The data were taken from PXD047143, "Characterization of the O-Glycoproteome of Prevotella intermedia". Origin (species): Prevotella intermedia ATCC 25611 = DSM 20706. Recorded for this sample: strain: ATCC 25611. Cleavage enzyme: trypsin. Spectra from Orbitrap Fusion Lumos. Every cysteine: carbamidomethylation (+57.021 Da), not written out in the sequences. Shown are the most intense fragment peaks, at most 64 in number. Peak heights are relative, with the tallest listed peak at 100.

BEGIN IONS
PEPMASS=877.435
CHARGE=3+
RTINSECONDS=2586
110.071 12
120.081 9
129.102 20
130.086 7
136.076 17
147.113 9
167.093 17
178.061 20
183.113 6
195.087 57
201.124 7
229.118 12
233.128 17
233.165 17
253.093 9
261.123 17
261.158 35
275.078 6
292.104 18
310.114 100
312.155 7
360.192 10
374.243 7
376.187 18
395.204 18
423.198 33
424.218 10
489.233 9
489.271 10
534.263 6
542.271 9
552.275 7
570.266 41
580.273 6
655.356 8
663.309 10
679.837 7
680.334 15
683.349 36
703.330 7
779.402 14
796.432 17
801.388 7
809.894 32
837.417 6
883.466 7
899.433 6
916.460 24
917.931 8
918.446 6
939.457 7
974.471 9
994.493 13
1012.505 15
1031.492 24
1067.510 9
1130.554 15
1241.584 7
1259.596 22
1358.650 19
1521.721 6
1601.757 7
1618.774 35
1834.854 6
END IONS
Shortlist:
1. GHDIFILSEPYVEVN[Deamidated]HVQQYNK: secure
Modifications: deamidation on N15
Molecular formula: C120H176N30O37
Matched intensity: 90%
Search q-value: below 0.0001
Source protein: Uncharacterized protein (CUB97_09355, A0A2M8MBF3)
Location: 100-121
Measured neutral mass: 2629.283 Da
Stretches of unproven order: G1-H2
Assignments:
147.113	y1
261.158	y2
424.218	y3
552.275	y4
680.334	y5
779.402	y6
916.460	y7
1031.492	y8
1130.554	y9
1259.596	y10
679.837	y11^2
1521.721	y12
1618.774	y13
809.894	y13^2
1834.854	y15
917.931	y15^2
974.471	y16^2
195.087	b2
310.114	b3
423.198	b4
570.266	b5
683.349	b6
796.432	b7
883.466	b8
1012.505	b9
129.102	y1-18
130.086	y1-17
534.263	y4-18
663.309	y5-17
899.433	y7-17
1241.584	y10-18
1601.757	y13-17
801.388	y13-17^2
292.104	b3-18
994.493	b9-18
167.093	a2
395.204	a4
542.271	a5
655.356	a6
183.113	LS-18 internal
201.124	LS internal
229.118	DI internal
233.128	PY-28 internal
253.093	HD internal
261.123	PY internal
360.192	PYV internal
374.243	IFI internal
376.187	DIF internal
489.233	EPYV internal
489.271	DIFI internal
703.330	PYVEVN[Deamidated] internal
110.071	H immonium
120.081	F immonium
136.076	Y immonium